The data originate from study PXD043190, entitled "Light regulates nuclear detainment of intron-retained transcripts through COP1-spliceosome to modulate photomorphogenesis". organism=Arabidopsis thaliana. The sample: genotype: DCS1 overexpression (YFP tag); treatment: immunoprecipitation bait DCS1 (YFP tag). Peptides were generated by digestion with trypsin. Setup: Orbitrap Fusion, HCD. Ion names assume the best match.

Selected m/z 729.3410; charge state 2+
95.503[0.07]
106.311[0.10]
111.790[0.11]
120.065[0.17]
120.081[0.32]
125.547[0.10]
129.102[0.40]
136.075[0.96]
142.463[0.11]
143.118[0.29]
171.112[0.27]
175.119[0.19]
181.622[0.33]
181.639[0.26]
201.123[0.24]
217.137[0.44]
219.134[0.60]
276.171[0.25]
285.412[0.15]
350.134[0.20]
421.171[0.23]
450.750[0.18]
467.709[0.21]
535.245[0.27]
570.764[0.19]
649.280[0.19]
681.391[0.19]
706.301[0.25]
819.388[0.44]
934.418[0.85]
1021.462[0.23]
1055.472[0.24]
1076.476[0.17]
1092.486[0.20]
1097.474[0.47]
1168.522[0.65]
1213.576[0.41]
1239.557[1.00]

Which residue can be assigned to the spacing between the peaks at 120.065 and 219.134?
A residue mass of 99.068, that of valine (V), matches the observed gap of 99.069.

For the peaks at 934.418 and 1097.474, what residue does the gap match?
The gap is 163.056, which matches tyrosine (Y), residue mass 163.063.

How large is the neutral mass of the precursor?
Multiplying (m/z − 1.00728) by 2 gives a neutral mass of 1456.667 Da.

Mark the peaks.
120.065	y1
120.081	Imm-F
136.075	Imm-Y
143.118	int. GI-28
171.112	int. GI
201.123	y2-18
219.134	y2
276.171	b2
350.134	int. DYA
421.171	int. DYAA
467.709	b8^2
649.280	b5
706.301	b6
819.388	b7
934.418	b8
1097.474	b9
1168.522	b10
1239.557	b11

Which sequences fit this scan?
#1 FKEEDGIDYAAVT: secure

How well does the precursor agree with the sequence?
m/z calculated: 729.3434. Resulting error: -3.3 ppm.

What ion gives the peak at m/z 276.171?
It is b2 at m/z 276.171: the first 2 residues (FK), charge 1+.